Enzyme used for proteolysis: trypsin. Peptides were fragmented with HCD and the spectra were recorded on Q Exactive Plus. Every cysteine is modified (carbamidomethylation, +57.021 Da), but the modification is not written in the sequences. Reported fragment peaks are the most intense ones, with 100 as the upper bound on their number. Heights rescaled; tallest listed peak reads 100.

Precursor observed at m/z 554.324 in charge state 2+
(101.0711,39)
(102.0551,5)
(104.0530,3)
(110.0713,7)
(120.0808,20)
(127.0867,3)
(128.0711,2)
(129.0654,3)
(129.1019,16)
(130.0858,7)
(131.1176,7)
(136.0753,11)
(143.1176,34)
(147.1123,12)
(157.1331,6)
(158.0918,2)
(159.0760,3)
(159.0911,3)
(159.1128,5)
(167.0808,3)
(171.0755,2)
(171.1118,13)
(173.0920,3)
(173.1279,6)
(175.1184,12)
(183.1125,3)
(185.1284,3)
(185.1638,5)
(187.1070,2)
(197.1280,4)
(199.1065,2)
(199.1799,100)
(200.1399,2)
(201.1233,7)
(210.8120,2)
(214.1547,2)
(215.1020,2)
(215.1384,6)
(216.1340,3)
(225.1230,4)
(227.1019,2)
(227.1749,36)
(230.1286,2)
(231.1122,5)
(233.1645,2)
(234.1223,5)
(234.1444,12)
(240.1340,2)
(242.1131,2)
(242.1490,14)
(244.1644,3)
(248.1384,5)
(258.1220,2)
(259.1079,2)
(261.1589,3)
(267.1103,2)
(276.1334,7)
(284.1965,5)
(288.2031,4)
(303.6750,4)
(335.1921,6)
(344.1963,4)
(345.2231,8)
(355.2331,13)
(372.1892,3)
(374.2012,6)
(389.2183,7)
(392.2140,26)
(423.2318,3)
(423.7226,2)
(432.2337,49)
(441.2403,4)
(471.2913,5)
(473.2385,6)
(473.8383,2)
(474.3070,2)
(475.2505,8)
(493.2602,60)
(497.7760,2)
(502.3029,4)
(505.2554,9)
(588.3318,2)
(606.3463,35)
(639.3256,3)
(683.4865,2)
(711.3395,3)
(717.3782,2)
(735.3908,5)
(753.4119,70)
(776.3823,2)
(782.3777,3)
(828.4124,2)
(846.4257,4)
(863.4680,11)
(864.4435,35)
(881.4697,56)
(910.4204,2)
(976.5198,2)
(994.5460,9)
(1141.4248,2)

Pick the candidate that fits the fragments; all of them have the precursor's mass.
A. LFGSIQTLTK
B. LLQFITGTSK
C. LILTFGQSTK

LLQFITGTSK (B).

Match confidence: 0.99
Fragment ions: {"imm(Q)": 101.0711, "imm(F)": 120.0808, "y_1-18": 129.1019, "y_1-17": 130.0858, "y_1": 147.1123, "int(TG)": 159.0760, "int(IT-18)": 197.1280, "a_2": 199.1799, "int(LQ-28)": 214.1547, "int(IT)": 215.1384, "y_2-18": 216.1340, "b_2": 227.1749, "int(FI-28)": 233.1645, "y_2": 234.1444, "int(LQ)": 242.1490, "int(QF-28)": 248.1384, "int(FI)": 261.1589, "int(QF)": 276.1334, "y_6^2": 303.6750, "y_3": 335.1921, "b_3": 355.2331, "y_4-18": 374.2012, "int(LQF)": 389.2183, "y_4": 392.2140, "y_8-18^2": 432.2337, "y_8^2": 441.2403, "a_4": 474.3070, "y_5-18": 475.2505, "y_5": 493.2602, "y_9^2": 497.7760, "b_4": 502.3029, "y_6-18": 588.3318, "y_6": 606.3463, "y_7": 753.4119, "y_8-18": 863.4680, "y_8-17": 864.4435, "y_8": 881.4697, "y_9": 994.5460}